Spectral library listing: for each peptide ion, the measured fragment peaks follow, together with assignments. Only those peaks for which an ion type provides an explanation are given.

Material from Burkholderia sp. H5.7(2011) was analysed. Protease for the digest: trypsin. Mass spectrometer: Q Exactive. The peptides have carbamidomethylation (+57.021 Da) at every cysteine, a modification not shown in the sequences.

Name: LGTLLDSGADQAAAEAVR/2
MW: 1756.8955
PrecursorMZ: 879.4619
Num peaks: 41
143.118 2 a2
159.077 2 internal-GT
171.113 6 b2
175.119 18 y1
187.144 6 internal-TL-CO
197.129 2 internal-TL-H2O
199.181 6 internal-LL-CO
215.139 9 internal-TL
227.176 8 internal-LL
229.119 2 internal-LD
244.166 2 a3
254.150 42 b3-H2O
272.161 47 b3
274.187 5 y2
342.205 5 internal-LLD
345.224 14 y3
357.250 22 a4
367.234 25 b4-H2O
385.245 24 b4
443.253 2 internal-TLLD
470.336 14 a5
474.269 9 y4
480.319 8 b5-H2O
498.329 5 b5
545.307 17 y5
595.345 5 b6-H2O
613.359 4 b6
616.341 16 y6
682.380 4 b7-H2O
687.383 17 y7
798.407 2 y8-NH3
815.439 27 y8
930.464 29 y9
1001.502 23 y10
1058.524 47 y11
1145.559 68 y12
1242.572 9 y13-H2O
1260.585 100 y13
1356.644 2 y14-NH3
1373.669 48 y14
1486.765 2 y15
Certainty: 99%